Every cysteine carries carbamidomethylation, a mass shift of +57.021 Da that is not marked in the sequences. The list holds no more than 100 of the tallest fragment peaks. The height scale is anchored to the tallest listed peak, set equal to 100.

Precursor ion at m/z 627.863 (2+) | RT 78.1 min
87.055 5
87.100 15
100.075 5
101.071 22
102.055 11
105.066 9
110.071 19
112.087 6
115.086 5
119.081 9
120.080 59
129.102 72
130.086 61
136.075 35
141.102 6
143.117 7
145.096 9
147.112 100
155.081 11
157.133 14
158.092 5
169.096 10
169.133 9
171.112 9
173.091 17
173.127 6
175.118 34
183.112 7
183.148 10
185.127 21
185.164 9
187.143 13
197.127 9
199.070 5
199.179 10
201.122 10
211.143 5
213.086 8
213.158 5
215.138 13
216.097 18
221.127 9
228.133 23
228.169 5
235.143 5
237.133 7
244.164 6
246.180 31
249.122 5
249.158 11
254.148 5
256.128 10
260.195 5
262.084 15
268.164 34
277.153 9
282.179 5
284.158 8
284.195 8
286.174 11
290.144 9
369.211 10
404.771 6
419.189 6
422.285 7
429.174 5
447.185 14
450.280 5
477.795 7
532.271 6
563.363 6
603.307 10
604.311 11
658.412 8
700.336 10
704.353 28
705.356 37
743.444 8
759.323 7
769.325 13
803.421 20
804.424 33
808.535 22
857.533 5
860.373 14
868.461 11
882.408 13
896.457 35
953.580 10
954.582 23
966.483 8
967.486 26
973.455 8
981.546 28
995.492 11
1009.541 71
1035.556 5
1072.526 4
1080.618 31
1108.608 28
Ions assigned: y1 = 147.112 | y2 = 246.180 | y7 = 808.535 | y7++ = 404.771 | b2 = 199.070 | b4 = 447.185 | b6 = 700.336 | b8 = 896.457 | b9 = 1009.541 | b10 = 1108.608 | y1-H2O = 129.102 | y1-NH3 = 130.086 | y2-H2O = 228.169 | b4-H2O = 429.174 | a8 = 868.461 | a9 = 981.546 | a10 = 1080.618 | internal-PRPV = 450.280 | internal-PRPVL = 563.363 | immonium Q = 101.071 | immonium R-NH3 = 112.087 | immonium F = 120.080
Top candidate: (-17.03)-QSFTPRPVLVK (firm, 99%)
Chemical formula: C59H95N15O15 | Monoisotopic mass: 1253.7132 Da | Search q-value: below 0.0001 | Measured neutral mass: 1253.711 Da | Order not fixed by the main ion series: Q1-S2, F3-T4, P5-R6, P7-V8
Another precursor seems to contribute: ATLYVTAIEDR, 2+, precursor 626.33. Ions: b2 = 173.091 | y1 = 175.118 | b3 = 286.174 | y2 = 290.144 | y3 = 419.189 | y4 = 532.271 | y5 = 603.307 | y6 = 704.353 | y7 = 803.421 | y8 = 966.483

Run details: The sample is from Sparus aurata. The sample: material: skin mucus; treatment: hypoxia. Digest: trypsin. Instrument = Q Exactive.